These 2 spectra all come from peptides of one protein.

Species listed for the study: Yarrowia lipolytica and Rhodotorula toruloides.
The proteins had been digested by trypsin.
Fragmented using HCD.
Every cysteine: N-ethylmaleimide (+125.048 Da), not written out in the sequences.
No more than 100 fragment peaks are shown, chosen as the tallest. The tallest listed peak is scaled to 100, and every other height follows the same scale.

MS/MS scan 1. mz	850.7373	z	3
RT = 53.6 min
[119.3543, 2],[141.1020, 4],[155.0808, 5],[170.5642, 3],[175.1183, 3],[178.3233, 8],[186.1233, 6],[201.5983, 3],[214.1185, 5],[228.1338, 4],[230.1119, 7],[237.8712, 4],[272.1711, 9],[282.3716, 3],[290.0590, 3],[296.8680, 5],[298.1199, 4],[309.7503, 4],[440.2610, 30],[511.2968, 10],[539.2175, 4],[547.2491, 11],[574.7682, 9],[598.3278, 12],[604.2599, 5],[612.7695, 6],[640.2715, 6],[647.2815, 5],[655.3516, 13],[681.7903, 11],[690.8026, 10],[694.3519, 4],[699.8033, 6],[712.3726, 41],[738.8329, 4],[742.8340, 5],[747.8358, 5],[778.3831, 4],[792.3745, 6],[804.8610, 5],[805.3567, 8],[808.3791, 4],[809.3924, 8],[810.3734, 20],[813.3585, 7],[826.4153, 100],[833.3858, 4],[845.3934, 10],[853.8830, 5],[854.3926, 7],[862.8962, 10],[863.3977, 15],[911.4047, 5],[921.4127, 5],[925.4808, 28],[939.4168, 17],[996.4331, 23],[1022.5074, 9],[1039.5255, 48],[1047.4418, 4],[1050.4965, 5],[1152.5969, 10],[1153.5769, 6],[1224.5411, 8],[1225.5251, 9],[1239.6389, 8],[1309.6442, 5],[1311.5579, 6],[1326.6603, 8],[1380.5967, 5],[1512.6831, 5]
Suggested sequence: TQN(+0.98)GHTGLEGPMSSLNVNGGSAPAPR - 0.95
Ion assignments: 175.1183 [y1]; 272.1711 [y2]; 440.2610 [y4]; 511.2968 [y5]; 598.3278 [y6]; 655.3516 [y7]; 712.3726 [y8]; 826.4153 [y9]; 925.4808 [y10]; 1039.5255 [y11]; 1152.5969 [y12]; 1239.6389 [y13]; 1326.6603 [y14]; 230.1119 [b2]; 539.2175 [b5]; 640.2715 [b6]; 810.3734 [b8]; 939.4168 [b9]; 996.4331 [b10]; 547.2491 [b11^2]; 1224.5411 [b12]; 612.7695 [b12^2]; 1311.5579 [b13]; 699.8033 [b14^2]; 813.3585 [b16^2]; 862.8962 [b17^2]; 694.3519 [y8-H2O]; 809.3924 [y9-NH3]; 1022.5074 [y11-NH3]; 1309.6442 [y14-NH3]; 921.4127 [b9-H2O]; 604.2599 [b12-NH3^2]; 647.2815 [b13-H2O^2]; 1380.5967 [b14-H2O]; 690.8026 [b14-H2O^2]; 747.8358 [b15-NH3^2]; 853.8830 [b17-H2O^2]; 854.3926 [b17-NH3^2]; 911.4047 [b18-NH3^2]; 155.0808 [GP internal]; 186.1233 [NV-CO internal]; 214.1185 [NV internal]; 228.1338 [LN internal]; 863.3977 [b17^2 iso1]

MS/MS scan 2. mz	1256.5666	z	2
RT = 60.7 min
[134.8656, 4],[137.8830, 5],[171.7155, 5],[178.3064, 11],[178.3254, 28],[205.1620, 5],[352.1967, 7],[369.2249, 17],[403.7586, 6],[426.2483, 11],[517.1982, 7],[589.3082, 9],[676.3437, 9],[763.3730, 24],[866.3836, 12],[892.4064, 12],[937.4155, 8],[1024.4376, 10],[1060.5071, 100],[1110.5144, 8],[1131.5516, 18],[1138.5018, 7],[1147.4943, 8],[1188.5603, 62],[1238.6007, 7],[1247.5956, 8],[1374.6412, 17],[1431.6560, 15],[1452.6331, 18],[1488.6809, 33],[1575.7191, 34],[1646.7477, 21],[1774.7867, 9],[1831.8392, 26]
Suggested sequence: FAGGNSFGGAASGGWGAPAQ(+0.98)SSYGPPR - 0.98
Ion assignments: 369.2249 [y3]; 426.2483 [y4]; 589.3082 [y5]; 676.3437 [y6]; 763.3730 [y7]; 892.4064 [y8]; 1060.5071 [y10]; 1131.5516 [y11]; 1188.5603 [y12]; 1374.6412 [y13]; 1431.6560 [y14]; 1488.6809 [y15]; 1575.7191 [y16]; 1646.7477 [y17]; 1774.7867 [y19]; 1831.8392 [y20]; 1147.4943 [y25^2]; 866.3836 [b10]; 937.4155 [b11]; 1024.4376 [b12]; 1138.5018 [b14]; 1452.6331 [b17]; 352.1967 [y3-NH3]; 517.1982 [b6-NH3]

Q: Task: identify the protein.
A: RNA helicase (FGENESH: predicted gene_2.381, A0A0K3CDW2, Rhodotorula toruloides).

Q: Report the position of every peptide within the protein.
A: TQNGHTGLEGPMSSLNVNGGSAPAPR (2-27), FAGGNSFGGAASGGWGAPAQSSYGPPR (606-632).

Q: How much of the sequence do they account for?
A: Residues covered: 53; residues in the protein: 659; coverage: 8%.